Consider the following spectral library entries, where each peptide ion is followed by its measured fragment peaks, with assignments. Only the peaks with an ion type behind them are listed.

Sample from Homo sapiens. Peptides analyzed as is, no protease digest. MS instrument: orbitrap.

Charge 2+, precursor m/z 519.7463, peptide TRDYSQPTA
74.061,2.3 <a1+>
101.071,5.4 <Imm-Q>
136.076,4.5 <Imm-Y>
173.092,3.3 <y2-H2O+>
191.103,5.2 <y2+>
270.145,6.0 <y3-H2O+>
288.155,31.8 <y3+>
373.183,2.4 <b3+>
536.246,6.4 <b4+>
605.269,7.8 <b5-H2O+>
623.278,12.1 <b5+>
723.341,26.5 <a6+>
733.323,13.0 <b6-H2O+>
751.337,100.0 <b6+>
949.436,3.2 <b8+>
Match probability: 99%

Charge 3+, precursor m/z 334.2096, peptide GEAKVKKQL
86.097,100.0 <Imm-L/I>
102.055,9.8 <Imm-E>
132.102,8.3 <y1+>
159.076,30.9 <a2+>
187.071,10.8 <b2+>
388.255,4.7 <y3+>
516.351,4.7 <y4+>
615.419,13.4 <y5+>
743.512,8.0 <y6+>
814.550,68.7 <y7+>
925.582,36.8 <y8-H2O+>
Match probability: 99%

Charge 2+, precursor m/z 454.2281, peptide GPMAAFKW
120.081,100.0 <Imm-F>
127.087,98.6 <a2+>
155.082,77.1 <b2+>
159.092,32.1 <Imm-W>
205.098,19.6 <y1+>
274.123,28.7 <int MAA>
286.123,6.2 <b3+>
300.138,5.8 <int PMA>
316.166,8.6 <y2-NH3+>
333.193,38.7 <y2+>
480.262,7.3 <y3+>
551.301,8.6 <y4+>
622.337,16.8 <y5+>
753.380,9.8 <y6+>
Match probability: 99%

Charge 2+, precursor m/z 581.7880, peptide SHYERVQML
84.045,6.5 <Imm-E-H2O>
86.097,24.6 <Imm-L/I>
101.071,4.9 <Imm-Q>
102.055,4.9 <Imm-E>
104.053,7.2 <Imm-M>
110.072,10.8 <Imm-H>
132.102,5.9 <y1+>
136.076,9.3 <Imm-Y>
197.104,9.7 <a2+>
207.088,3.1 <b2-H2O+>
225.098,52.3 <b2+>
263.142,3.6 <y2+>
388.161,5.5 <b3+>
646.372,2.8 <y5+>
673.311,2.7 <b5+>
775.412,19.6 <y6+>
872.433,8.7 <a7+>
900.433,47.0 <b7+>
921.455,4.7 <y7-NH3+>
938.477,100.0 <y7+>
1031.470,14.3 <b8+>
1058.515,2.8 <y8-NH3+>
1075.535,26.0 <y8+>
Match probability: 99%